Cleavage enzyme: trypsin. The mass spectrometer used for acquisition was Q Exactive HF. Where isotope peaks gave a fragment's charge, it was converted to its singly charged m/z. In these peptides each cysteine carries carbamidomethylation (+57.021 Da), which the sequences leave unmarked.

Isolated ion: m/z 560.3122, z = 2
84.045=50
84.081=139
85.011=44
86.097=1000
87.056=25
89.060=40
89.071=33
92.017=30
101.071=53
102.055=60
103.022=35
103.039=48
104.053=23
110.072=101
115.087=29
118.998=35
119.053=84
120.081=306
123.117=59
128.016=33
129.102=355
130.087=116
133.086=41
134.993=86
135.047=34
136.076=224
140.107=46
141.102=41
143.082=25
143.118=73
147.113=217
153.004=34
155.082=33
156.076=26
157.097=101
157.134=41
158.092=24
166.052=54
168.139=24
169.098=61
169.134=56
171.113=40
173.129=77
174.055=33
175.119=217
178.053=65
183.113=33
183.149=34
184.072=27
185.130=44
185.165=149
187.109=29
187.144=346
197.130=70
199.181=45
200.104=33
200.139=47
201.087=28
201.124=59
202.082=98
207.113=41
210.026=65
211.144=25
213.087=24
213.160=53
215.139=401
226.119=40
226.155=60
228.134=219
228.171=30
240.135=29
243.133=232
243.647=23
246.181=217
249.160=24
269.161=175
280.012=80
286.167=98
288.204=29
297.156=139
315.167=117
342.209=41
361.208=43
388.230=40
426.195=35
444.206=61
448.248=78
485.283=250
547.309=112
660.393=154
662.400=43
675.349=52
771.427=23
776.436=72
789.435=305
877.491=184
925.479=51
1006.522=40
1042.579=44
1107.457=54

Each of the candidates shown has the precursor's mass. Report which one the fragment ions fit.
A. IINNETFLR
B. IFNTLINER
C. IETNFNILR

IETNFNILR, listed as C.

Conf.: near certain, 99%
Identified fragments: 84.045 -> immonium E-H2O | 86.097 -> immonium L/I | 87.056 -> immonium N | 102.055 -> immonium E | 120.081 -> immonium F | 158.092 -> y1-NH3 | 175.119 -> y1 | 215.139 -> a2 | 243.133 -> b2 | 288.204 -> y2 | 662.400 -> y5 | 776.436 -> y6 | 877.491 -> y7 | 1006.522 -> y8